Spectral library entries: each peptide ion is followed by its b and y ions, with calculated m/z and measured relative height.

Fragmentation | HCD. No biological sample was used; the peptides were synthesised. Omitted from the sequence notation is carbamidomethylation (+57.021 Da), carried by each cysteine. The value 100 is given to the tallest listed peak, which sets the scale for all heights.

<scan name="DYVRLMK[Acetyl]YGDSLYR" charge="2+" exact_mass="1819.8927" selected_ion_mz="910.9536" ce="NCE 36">
<mz>175.119 279.098 534.267 538.298 710.347 853.440 873.410 948.497 1043.516 1168.582 1174.556 1283.609 1287.640</mz>
<rel>74.0 39.0 15.0 100.0 12.0 70.0 10.0 15.0 29.0 10.0 42.0 58.0 17.0</rel>
<label>"y1" "b2" "b4" "y4" "y6" "y13++" "y7" "b7" "y8" "b9" "y9" "b10" "y10"</label>
</scan>

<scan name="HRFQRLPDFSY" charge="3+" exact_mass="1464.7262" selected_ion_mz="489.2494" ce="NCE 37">
<mz>182.081 269.113 294.167 363.201 419.743 468.270 525.783 569.294 599.317 642.833</mz>
<rel>24.0 6.0 2.0 8.0 2.0 2.0 100.0 1.0 6.0 3.0</rel>
<label>"y1" "y2" "b2" "b5++" "b6++" "b7++" "b8++" "b4" "b9++" "b10++"</label>
</scan>

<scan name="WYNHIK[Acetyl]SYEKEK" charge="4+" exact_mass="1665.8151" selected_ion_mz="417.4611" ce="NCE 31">
<mz>147.113 202.629 276.155 295.485 348.682 356.197 392.198 401.884 404.250 439.898 477.251 494.253 533.293 533.793 602.322 659.344 696.356 714.336 783.388 953.494 1066.578</mz>
<rel>58.0 6.0 51.0 7.0 16.0 4.0 20.0 21.0 76.0 21.0 55.0 43.0 74.0 28.0 69.0 55.0 57.0 25.0 100.0 51.0 14.0</rel>
<label>"y1" "y3++" "y2" "b6+++" "y5++" "y8+++" "y6++" "y9+++" "y3" "y10+++" "y7++" "y11+++" "y4" "y8++" "y9++" "y10++" "y5" "b5" "y6" "y7" "y8"</label>
</scan>

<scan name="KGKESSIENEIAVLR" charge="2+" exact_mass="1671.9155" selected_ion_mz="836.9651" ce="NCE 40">
<mz>175.119 186.124 288.203 314.219 387.271 458.309 551.772 571.393 700.435 730.409 814.478 943.521 1056.605 1143.637 1230.669 1359.711</mz>
<rel>100.0 39.4 18.0 19.7 13.1 21.3 4.9 29.5 8.2 4.9 36.1 44.3 24.6 27.9 41.0 19.7</rel>
<label>"y1" "b2" "y2" "b3" "y3" "y4" "b10++" "y5" "y6" "b7" "y7" "y8" "y9" "y10" "y11" "y12"</label>
</scan>

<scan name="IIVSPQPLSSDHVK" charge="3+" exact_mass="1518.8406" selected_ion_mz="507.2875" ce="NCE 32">
<mz>147.113 227.175 246.181 326.244 383.240 413.276 441.738 505.767 510.329 554.293 585.299 597.809 638.387 672.331 785.415 882.468 1010.527 1107.579 1194.611</mz>
<rel>3.0 32.0 2.0 6.0 11.0 15.0 14.0 2.0 2.0 31.0 7.0 12.0 9.0 35.0 9.0 100.0 2.0 6.0 2.0</rel>
<label>"y1" "b2" "y2" "b3" "y3" "b4" "y8++" "y9++" "b5" "y10++" "y5" "y11++" "b6" "y6" "y7" "y8" "y9" "y10" "y11"</label>
</scan>

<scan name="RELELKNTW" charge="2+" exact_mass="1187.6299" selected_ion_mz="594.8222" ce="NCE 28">
<mz>205.097 286.151 306.145 385.232 399.235 420.188 442.253 492.777 528.278 548.283 641.362 661.367 769.457 790.409 883.500 903.493 984.547 1032.536</mz>
<rel>21.0 3.0 54.0 6.0 7.0 11.0 26.0 100.0 38.0 13.0 56.0 10.0 93.0 1.0 47.0 2.0 7.0 2.0</rel>
<label>"y1" "b2" "y2" "b6++" "b3" "y3" "b7++" "b8++" "b4" "y4" "b5" "y5" "b6" "y6" "b7" "y7" "b8" "y8"</label>
</scan>

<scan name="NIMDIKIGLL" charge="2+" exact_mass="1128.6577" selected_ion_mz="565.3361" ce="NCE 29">
<mz>132.102 228.134 245.186 359.175 415.292 451.773 474.202 508.315 543.386 587.286 656.471 771.497 828.465 885.486 902.538 998.570</mz>
<rel>6.0 46.0 2.0 6.0 2.0 2.0 5.0 2.0 13.0 2.0 18.0 36.0 1.0 4.0 100.0 3.0</rel>
<label>"y1" "b2" "y2" "b3" "y4" "y8++" "b4" "y9++" "y5" "b5" "y6" "y7" "b7" "b8" "y8" "b9"</label>
</scan>

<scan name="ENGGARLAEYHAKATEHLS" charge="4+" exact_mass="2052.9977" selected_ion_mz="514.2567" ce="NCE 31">
<mz>106.050 110.071 219.134 244.093 331.842 356.193 386.196 393.211 400.191 428.730 449.723 452.890 485.235 497.259 542.618 566.297 578.791 585.304 586.283 599.784 604.311 612.631 642.326 643.312 657.320 678.831 735.373 769.395 785.415 856.452 993.511</mz>
<rel>11.0 41.0 25.0 5.0 3.0 8.0 8.0 2.0 5.0 8.0 2.0 2.0 5.0 21.0 13.0 21.0 23.0 21.0 13.0 2.0 100.0 4.0 18.0 23.0 10.0 19.0 6.0 3.0 8.0 9.0 1.0</rel>
<label>"y1" "imm(H)" "y2" "b2" "y9+++" "y3" "y10+++" "y7++" "b11+++" "y8++" "b9++" "y12+++" "y4" "y9++" "y14+++" "y15+++" "y10++" "y16+++" "y5" "b11++" "y17+++" "b17+++" "y18+++" "y11++" "y6" "y12++" "y13++" "b8" "y7" "y8" "y9"</label>
</scan>

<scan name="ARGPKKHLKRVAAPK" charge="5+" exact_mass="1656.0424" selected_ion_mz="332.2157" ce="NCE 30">
<mz>147.113 228.146 244.166 257.173 259.161 285.167 294.868 319.708 321.208 340.554 383.252 385.256 386.240 388.238 391.588 424.611 441.798 444.780 448.290 458.302 471.969 510.315 574.375 638.410 641.409 671.931 769.504</mz>
<rel>29.3 28.3 53.3 21.7 12.0 60.9 12.0 20.7 9.8 7.6 12.0 38.0 7.6 33.7 15.2 22.8 26.1 13.0 100.0 5.4 96.7 54.3 9.8 41.3 15.2 12.0 6.5</rel>
<label>"y1" "b2" "y2" "y7+++" "b7+++" "b3" "y8+++" "b6++" "y6++" "y9+++" "y10+++" "y7++" "y4" "b7++" "b10+++" "b11+++" "y8++" "b8++" "b12+++" "y12+++" "b13+++" "b5" "y10++" "b6" "y6" "b12++" "y7"</label>
</scan>